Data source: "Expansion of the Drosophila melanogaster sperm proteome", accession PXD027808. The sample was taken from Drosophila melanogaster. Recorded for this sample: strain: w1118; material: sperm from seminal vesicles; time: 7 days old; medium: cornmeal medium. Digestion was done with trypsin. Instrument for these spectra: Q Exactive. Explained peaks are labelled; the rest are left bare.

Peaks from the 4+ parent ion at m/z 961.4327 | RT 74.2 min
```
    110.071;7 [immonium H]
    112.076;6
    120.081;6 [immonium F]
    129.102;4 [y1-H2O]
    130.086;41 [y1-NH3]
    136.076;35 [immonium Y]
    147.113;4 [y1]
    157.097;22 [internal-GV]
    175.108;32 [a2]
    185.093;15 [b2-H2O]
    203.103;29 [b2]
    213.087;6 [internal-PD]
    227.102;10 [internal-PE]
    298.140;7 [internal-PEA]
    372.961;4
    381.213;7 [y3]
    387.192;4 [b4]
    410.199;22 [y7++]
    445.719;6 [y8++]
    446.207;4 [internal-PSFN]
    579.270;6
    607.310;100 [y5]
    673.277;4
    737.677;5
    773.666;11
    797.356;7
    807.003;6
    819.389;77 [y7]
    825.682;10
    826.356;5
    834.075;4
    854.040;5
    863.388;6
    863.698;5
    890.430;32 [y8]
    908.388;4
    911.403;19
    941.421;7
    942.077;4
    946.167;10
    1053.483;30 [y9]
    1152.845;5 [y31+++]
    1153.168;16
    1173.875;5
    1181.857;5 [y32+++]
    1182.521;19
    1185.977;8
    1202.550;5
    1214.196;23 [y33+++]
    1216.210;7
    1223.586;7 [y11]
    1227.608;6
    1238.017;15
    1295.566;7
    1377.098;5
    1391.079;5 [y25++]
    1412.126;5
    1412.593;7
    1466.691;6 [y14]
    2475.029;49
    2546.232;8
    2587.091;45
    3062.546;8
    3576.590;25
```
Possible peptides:
  TTPSFNSTLLHC[Carbamidomethyl]ISSGM[Oxidation]C[Carbamidomethyl]NHDSGVGLYAPDPEAYK (90%)
PTMs: carbamidomethylation on C12, oxidation on M17 and carbamidomethylation on C18; Theoretical neutral mass: 3841.7022 Da; Mass error: -0.1 ppm; Explained intensity: 60%; Cleavages seen: 12 of 34; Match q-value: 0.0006; Precursor neutral mass: 3841.702 Da